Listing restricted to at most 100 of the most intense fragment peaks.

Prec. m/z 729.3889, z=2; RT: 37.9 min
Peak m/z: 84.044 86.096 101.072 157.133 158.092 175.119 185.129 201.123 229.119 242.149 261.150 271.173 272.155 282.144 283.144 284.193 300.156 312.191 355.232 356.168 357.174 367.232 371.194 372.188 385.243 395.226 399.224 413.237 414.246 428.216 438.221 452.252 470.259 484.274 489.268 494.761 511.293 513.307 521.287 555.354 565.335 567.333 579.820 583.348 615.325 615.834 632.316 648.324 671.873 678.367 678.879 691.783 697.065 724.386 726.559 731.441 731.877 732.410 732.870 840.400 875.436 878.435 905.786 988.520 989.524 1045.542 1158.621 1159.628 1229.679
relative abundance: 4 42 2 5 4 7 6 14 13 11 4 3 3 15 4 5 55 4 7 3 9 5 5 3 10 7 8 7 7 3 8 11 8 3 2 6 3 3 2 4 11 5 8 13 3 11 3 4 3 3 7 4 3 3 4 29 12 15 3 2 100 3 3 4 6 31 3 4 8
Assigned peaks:
y7	875.436
b3	300.156
imm L/I	86.096
y9	1045.542
b3-H2O	282.144
a2	201.123
b6	583.348
b2	229.119
b6-H2O	565.335
internal-AIG	242.149
b5-H2O	452.252
a4	385.243
y10^2+	579.820
y11	1229.679
b5	470.259
y7^2+	438.221
y1	175.119
b4	413.237
internal-AIGL	355.232
b4-H2O	395.226
y8^2+	494.761
internal-AI	185.129
internal-AI-CO	157.133
y8	988.520
y10 iso1	1159.628
imm E-H2O	84.044
y1-NH3	158.092
a6	555.354
y11^2+	615.325
y5-NH3	632.316
y10	1158.621
y4	521.287
imm Q	101.072
Best match: EVAIGLPEQQFAR (prob. 0.99)
Modifications: none; Molecular formula: C65H104N18O20; Mass error: -2.9 ppm; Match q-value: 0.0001; Residues the ladder does not order: E1-V2, P7-Q9, Q10-A12

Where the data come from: In terms of species, the sample is from Pseudomonas taiwanensis. Sample conditions: strain: VLB120; material: cells. Peptides were generated by digestion with trypsin. Spectrometer: 6550 iFunnel Q-TOF LC/MS.